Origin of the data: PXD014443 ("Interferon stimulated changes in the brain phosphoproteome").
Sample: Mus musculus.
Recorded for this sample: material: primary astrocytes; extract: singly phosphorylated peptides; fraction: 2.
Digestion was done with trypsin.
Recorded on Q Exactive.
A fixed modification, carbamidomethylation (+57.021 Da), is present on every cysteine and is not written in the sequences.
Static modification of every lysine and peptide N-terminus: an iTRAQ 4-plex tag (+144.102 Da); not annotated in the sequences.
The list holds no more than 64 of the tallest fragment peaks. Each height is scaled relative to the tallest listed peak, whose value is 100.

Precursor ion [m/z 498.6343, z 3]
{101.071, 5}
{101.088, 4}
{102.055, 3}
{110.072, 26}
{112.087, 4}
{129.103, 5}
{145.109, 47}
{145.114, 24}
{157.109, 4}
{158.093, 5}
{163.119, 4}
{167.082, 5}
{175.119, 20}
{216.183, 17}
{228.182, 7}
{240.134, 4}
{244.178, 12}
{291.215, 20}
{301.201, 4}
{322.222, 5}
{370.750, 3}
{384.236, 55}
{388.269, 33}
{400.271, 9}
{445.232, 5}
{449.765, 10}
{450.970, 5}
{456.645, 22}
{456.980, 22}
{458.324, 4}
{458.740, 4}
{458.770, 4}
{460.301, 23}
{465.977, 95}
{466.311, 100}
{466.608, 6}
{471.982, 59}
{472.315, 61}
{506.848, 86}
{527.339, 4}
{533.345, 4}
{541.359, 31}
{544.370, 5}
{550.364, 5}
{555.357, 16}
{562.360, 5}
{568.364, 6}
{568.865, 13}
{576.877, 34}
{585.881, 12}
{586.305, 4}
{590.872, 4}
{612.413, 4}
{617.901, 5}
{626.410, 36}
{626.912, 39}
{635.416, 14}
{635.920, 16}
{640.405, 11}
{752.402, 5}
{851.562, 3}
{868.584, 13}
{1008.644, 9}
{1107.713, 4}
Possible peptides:
* VAS[+79.9663]PVKRPK, probability 99%
PTMs: phosphorylation on S3
Molecular formula: C56[13C]9H117N17[15N]3O17P
Theoretical neutral mass: 1492.8856 Da
Bond coverage: 6 of 8
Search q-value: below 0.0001
Stretches of unproven order: A2-S3, V5-K6
Fragment matches: 112.087 imm R-NH3, 145.109 intact tag, 216.183 a1, 244.178 b1, 291.215 y1, 384.236 b3-H3PO4, 388.269 y2, 400.271 y4-NH3^2, 458.324 y5^2, 465.977 precursor-H3PO4^3, 466.311 precursor-H3PO4^3 13C, 506.848 y6^2, 527.339 y3-NH3, 541.359 y7-H3PO4^2, 544.370 y3, 576.877 y8-H3PO4^2